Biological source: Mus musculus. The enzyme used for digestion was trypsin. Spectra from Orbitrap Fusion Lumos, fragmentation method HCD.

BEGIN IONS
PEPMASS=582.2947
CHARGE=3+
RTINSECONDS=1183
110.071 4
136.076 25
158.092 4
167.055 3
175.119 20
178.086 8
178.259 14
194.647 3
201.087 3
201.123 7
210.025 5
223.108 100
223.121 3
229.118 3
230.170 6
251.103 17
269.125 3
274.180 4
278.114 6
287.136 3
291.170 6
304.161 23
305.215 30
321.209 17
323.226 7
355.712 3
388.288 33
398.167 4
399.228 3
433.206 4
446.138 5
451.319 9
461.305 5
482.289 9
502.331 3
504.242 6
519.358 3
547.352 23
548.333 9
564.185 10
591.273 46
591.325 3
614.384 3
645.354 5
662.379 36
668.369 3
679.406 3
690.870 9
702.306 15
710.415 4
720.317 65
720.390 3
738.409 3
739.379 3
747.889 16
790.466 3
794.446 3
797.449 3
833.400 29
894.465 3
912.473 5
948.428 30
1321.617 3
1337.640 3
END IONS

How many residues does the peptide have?
12 amino acid residues.

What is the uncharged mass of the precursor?
1743.862 Da = 3 × (m/z − 1.00728).

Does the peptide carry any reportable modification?
The answer is yes: a TMTpro tag on K4.

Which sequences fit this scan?
SYNK[TMTpro]DLESAEER (confident)

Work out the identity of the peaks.
Imm-Y at 136.076, y1-NH3 at 158.092, y1 at 175.119, internal-AE at 201.087, internal-DL-CO at 201.123, a2 at 223.108, internal-DL at 229.118, b2 at 251.103, internal-YN at 278.114, y2-NH3 at 287.136, y2 at 304.161, intact tag at 305.215, b4²⁺ at 399.228, y3 at 433.206, y4 at 504.242, internal-NK[TMTpro]-CO at 519.358, internal-NK[TMTpro] at 547.352, internal-K[TMTpro]D at 548.333, y5 at 591.273, internal-NK[TMTpro]D at 662.379, y9²⁺ at 690.870, y6-H2O at 702.306, internal-YNK[TMTpro] at 710.415, y6 at 720.317, y10-NH3²⁺ at 739.379, y10²⁺ at 747.889, internal-K[TMTpro]DLE at 790.466, b4 at 797.449, y7 at 833.400, b5-H2O at 894.465, b5 at 912.473, y8 at 948.428

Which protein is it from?
26S proteasome non-ATPase regulatory subunit 3 (Psmd3, P14685), residues 496 to 507.

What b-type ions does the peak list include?
b2, b4 and b5.

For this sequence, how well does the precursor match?
The m/z should be 582.2939 in theory, so the error is +1.3 ppm.